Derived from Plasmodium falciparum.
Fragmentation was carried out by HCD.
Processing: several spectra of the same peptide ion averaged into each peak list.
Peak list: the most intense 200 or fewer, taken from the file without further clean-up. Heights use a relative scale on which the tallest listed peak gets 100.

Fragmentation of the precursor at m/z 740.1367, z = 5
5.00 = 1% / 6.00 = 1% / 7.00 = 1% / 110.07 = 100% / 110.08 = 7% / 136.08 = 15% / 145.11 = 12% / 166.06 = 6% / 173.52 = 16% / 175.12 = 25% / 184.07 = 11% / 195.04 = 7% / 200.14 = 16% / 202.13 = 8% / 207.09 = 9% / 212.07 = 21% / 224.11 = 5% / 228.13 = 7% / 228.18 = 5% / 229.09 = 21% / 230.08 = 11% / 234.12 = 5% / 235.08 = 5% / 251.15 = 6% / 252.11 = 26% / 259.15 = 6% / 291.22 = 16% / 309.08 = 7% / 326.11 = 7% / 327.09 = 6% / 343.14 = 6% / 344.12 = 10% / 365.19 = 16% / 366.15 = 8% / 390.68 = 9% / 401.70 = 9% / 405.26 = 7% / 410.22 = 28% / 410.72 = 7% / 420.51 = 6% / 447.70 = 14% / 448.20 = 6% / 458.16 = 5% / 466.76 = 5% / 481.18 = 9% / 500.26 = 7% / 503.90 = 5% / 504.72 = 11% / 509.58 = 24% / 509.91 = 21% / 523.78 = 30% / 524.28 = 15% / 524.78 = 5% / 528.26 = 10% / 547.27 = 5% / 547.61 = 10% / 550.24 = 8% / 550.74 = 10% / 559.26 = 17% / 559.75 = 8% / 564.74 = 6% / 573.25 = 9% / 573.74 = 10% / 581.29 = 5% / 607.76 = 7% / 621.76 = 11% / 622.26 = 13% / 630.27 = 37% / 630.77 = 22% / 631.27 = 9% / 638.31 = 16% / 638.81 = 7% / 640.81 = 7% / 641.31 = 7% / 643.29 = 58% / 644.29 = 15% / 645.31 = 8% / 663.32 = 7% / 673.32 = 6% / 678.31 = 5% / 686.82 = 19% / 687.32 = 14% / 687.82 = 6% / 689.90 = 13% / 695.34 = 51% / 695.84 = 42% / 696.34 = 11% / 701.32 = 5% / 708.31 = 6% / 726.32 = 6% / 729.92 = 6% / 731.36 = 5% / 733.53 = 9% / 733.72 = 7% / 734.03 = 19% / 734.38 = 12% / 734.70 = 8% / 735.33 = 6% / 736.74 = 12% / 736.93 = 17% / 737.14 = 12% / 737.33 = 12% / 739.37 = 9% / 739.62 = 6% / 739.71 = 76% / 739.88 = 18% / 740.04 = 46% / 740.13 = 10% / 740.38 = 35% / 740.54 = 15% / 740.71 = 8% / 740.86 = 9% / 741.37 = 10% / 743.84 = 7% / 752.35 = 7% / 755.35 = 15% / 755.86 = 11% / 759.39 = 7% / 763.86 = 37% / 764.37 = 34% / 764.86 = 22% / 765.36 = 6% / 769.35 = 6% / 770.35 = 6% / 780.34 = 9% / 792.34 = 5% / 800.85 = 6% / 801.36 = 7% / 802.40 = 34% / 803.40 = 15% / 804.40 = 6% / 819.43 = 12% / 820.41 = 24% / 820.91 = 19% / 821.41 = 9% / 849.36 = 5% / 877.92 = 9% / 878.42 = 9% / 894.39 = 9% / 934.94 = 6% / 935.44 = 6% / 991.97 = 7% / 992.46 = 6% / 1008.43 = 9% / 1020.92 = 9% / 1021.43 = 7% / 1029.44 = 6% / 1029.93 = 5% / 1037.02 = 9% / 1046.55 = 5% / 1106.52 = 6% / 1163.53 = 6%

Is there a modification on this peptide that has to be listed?
Yes, it bears an iTRAQ 4-plex tag on the N-terminus.

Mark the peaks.
110.07 = imm(H); 136.08 = imm(Y); 145.11 = tag ion; 175.12 = y1; 200.14 = int(NI-28); 202.13 = b1; 224.11 = int(HN-28); 228.13 = int(NI); 229.09 = int(NN); 230.08 = int(ND); 251.15 = int(IH); 252.11 = int(HN); 343.14 = int(NNN); 344.12 = int(NND); 365.19 = b2; 366.15 = int(HNN); 390.68 = b5^2; 401.70 = y6-17^2; 410.22 = y6^2; 410.72 = y6^2+i; 420.51 = b9^3; 447.70 = b6^2; 448.20 = b6^2+i; 458.16 = int(NNND); 466.76 = y7^2; 481.18 = int(DHNN); 500.26 = a3; 504.72 = b7^2; 509.58 = y12^3; 509.91 = y12^3+i; 523.78 = y8^2; 524.28 = y8^2+i; 524.78 = y8^2+2i; 528.26 = b3; 547.27 = y13^3; 547.61 = y13^3+i; 564.74 = b8-17^2; 573.25 = b8^2; 573.74 = b8^2+i; 581.29 = y9^2; 621.76 = b9-17^2; 622.26 = b9-17^2+i; 630.27 = b9^2; 630.77 = b9^2+i; 631.27 = b9^2+2i; 638.31 = y10^2; 638.81 = y10^2+i; 643.29 = b4; 644.29 = b4+i; 645.31 = int(PYNNR); 678.31 = b10-17^2; 686.82 = b10^2; 687.32 = b10^2+i; 687.82 = b10^2+2i; 695.34 = y11^2; 695.84 = y11^2+i; 696.34 = y11^2+2i; 735.33 = b11-17^2; 736.74 = p-17^5; 736.93 = p-17^5+i; 737.14 = p-17^5+2i; 737.33 = p-17^5+3i; 740.13 = p^5; 743.84 = b11^2; 752.35 = a5; 755.35 = y12-17^2; 755.86 = y12-17^2+i; 763.86 = y12^2; 764.37 = y12^2+i; 764.86 = y12^2+2i; 765.36 = y12^2+3i; 780.34 = b5; 792.34 = b12-17^2; 800.85 = b12^2; 801.36 = b12^2+i; 802.40 = y6-17; 803.40 = y6-17+i; 804.40 = y6-17+2i; 819.43 = y6; 820.41 = y13^2; 820.91 = y13^2+i; 821.41 = y13^2+2i; 849.36 = b13-17^2; 877.92 = y14^2; 878.42 = y14^2+i; 894.39 = b6; 934.94 = y15^2; 935.44 = y15^2+i; 991.97 = y16^2; 992.46 = y16^2+i; 1008.43 = b7; 1020.92 = b16-17^2; 1021.43 = b16-17^2+i; 1029.44 = b16^2; 1029.93 = b16^2+i; 1046.55 = y8

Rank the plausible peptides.
[iTRAQ4plex]-GYYDHNNHNINNNNNDIHNNDNIPYNNRR (confident)

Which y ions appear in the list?
y1, y6, y7, y8, y9, y10, y11, y12, y13, y14, y15 and y16.

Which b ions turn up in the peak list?
b1, b2, b3, b4, b5, b6, b7, b8, b9, b10, b11, b12 and b16.

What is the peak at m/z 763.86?
m/z 763.86 = y12^2; the last 12 residues (HNNDNIPYNNRR), charge 2+.